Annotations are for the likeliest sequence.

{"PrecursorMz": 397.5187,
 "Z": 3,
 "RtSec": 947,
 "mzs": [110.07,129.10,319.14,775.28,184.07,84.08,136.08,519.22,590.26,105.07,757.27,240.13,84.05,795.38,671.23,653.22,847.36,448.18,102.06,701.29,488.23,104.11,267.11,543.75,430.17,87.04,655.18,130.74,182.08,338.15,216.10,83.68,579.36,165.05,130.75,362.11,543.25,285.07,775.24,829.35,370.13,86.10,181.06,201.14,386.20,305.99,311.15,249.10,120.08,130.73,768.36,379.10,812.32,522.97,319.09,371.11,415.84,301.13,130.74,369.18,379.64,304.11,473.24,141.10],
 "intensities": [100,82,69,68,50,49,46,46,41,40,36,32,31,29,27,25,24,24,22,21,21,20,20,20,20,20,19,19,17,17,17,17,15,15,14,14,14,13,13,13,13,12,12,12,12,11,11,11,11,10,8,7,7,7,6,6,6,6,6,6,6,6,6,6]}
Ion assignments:
110.07	immonium H
319.14	y2
84.08	immonium K-NH3
136.08	immonium Y
519.22	y4
590.26	y5
84.05	immonium E-H2O
847.36	y7
448.18	y3
102.06	immonium E
701.29	y6-NH3
488.23	y8++
543.75	y9-NH3++
430.17	y3-H2O
182.08	y1
338.15	int(AEH)
216.10	b2
543.25	y9-H2O++
829.35	y7-H2O
386.20	int(QKE)
301.13	y2-H2O
473.24	b4
Candidate: SQKEQAAEHY, 0.99
Elemental formula: C50H75N15O19
Monoisotopic mass: 1189.5364 Da
Mass error: -1.8 ppm
Cleavages seen: 8 of 9
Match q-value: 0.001
Protein's organism: Homo sapiens
Measured neutral mass: 1189.534 Da
Residues whose order the peaks leave open: S1-Q2

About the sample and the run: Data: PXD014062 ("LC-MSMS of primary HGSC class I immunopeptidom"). In terms of species, the sample is from Homo sapiens. Tumor homogenized in CHAPS lysis buffer; MHC class I peptides immunoprecipitated with W6/32 antibody beads, dried; nano-LC C18 56-min gradient on Q Exactive HF, data-dependent top-20 MS/MS. Experimental condition: material: ovarian tumor tissue; clinical group: high-grade serous ovarian carcinoma; extract: MHC class I immunoprecipitated peptides (W6/32). Digestion enzyme: none used. The peptides were measured on Q Exactive HF.